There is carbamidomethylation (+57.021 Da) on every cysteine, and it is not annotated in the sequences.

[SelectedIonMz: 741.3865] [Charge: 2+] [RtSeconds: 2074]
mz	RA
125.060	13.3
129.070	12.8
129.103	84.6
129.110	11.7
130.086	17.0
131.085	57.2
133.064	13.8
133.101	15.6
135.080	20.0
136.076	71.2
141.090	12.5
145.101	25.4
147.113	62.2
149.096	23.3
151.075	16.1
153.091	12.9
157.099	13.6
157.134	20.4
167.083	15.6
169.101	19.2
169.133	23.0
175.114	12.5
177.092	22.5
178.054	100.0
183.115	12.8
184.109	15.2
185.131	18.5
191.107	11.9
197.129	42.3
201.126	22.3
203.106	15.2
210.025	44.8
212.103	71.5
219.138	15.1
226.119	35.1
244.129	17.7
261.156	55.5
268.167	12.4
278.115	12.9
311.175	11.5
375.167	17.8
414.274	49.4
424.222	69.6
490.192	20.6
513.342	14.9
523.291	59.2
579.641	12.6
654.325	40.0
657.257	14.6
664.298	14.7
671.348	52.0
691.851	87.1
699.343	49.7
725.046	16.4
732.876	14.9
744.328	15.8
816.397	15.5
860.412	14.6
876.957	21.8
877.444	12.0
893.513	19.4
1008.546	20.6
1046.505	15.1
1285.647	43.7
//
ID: VPNYDSALVVYNK - confident
Molecular formula: C68H104N16O21
Error: +1.5 ppm
Bond coverage: 10 of 12
Source protein: ATP synthase F(1) complex subunit gamma, mitochondrial (atp5f1c, Q54DF1)
Position in protein: 179-191
Observed mass: 1480.758 Da
Residues whose order the peaks leave open: S6-L8
Assigned peaks: 129.103 (y1-H2O), 130.086 (y1-NH3), 136.076 (imm(Y)), 147.113 (y1), 169.133 (a2), 197.129 (b2), 244.129 (y2-NH3), 261.156 (y2), 311.175 (b3), 375.167 (int. PNY), 424.222 (y3), 490.192 (int. PNYD), 523.291 (y4), 691.851 (y12++), 732.876 (prec-NH3++), 860.412 (b8), 893.513 (y8), 1008.546 (y9), 1285.647 (y11)

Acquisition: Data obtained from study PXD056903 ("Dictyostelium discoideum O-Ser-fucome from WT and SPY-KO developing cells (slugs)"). The sample is from Dictyostelium discoideum. Anti-FOS antibody bead immunoprecipitation from CHAPS lysate, elution with methylfucoside in urea, reduction, alkylation, LysC/trypsin digestion, C18 cleanup; nanoLC 75 min gradient, Q Exactive Plus, stepped HCD, top 20. The sample: strain: AX3; genotype: wild type; treatment: immunoprecipitation with anti-O-Ser-fucose antibody; extract: anti-FOS immunoprecipitate. Proteolysis was carried out with trypsin. Fragmentation was carried out by HCD, with Q Exactive Plus as the instrument.